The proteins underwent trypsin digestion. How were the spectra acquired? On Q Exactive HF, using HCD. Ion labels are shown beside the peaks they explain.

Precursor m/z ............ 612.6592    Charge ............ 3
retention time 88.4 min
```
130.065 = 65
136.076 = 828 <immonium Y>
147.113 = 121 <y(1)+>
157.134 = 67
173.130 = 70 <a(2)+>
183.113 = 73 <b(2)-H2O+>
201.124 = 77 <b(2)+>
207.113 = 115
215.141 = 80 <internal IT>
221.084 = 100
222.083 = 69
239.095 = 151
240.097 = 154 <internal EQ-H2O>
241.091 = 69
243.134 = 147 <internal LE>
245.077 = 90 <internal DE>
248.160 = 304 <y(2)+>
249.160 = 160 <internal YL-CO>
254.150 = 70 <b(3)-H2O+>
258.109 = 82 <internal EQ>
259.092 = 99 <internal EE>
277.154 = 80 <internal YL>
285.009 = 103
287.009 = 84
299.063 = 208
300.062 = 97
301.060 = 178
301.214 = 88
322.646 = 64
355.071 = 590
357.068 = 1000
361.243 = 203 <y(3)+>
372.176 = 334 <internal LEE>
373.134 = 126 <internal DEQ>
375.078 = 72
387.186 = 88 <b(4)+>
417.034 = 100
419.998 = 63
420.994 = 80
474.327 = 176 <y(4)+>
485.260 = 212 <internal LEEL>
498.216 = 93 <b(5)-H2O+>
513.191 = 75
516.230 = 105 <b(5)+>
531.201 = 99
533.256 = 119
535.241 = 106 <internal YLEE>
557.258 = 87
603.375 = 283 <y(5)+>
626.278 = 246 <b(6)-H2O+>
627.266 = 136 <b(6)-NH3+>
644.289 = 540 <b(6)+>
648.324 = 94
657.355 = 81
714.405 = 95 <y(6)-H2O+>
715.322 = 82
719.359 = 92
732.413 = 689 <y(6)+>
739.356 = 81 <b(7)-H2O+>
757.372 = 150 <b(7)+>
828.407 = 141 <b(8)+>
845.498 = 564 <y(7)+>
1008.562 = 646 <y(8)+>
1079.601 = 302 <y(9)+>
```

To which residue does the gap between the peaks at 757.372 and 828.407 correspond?
A difference of 71.035 is observed; it matches alanine (A), residue mass 71.037.

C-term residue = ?
Lysine (K).

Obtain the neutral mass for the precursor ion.
M = (m/z − 1.00728) × 3 = 1834.956 Da.

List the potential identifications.
LSADEQIAYLEELITK - 99%

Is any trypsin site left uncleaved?
No missed sites.

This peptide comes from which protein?
Enolase (eno, D8E0G3), residues 275 to 290.

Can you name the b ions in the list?
b2, b4, b5, b6, b7 and b8.